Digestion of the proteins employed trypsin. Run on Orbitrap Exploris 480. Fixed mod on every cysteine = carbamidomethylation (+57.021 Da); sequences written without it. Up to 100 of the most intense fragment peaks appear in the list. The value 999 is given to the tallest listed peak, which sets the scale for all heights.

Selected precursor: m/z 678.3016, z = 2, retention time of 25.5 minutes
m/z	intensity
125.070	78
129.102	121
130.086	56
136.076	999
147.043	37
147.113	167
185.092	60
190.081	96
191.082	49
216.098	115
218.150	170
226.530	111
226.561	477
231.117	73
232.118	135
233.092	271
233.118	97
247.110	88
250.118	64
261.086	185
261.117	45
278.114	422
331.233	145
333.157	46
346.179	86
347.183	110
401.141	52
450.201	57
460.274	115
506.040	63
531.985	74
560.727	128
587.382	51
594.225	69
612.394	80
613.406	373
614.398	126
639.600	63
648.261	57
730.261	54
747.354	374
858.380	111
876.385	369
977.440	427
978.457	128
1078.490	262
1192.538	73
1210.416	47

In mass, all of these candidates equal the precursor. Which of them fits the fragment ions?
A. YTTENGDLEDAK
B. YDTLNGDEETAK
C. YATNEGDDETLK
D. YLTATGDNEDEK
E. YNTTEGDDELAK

YNTTEGDDELAK, option E. b and y ions matched in the spectrum: 4 for A, 3 for B, 3 for C, 2 for D and 10 for E.

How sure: 0.99
Labelled peaks:
- 136.076: immonium Y
- 977.440: y9
- 278.114: b2
- 747.354: y7
- 876.385: y8
- 1078.490: y10
- 261.086: b2-NH3
- 218.150: y2
- 147.113: y1
- 331.233: y3
- 129.102: y1-H2O
- 460.274: y4
- 216.098: internal-NT
- 858.380: y8-H2O
- 1192.538: y11
- 250.118: a2
- 648.261: b6-H2O
- 130.086: y1-NH3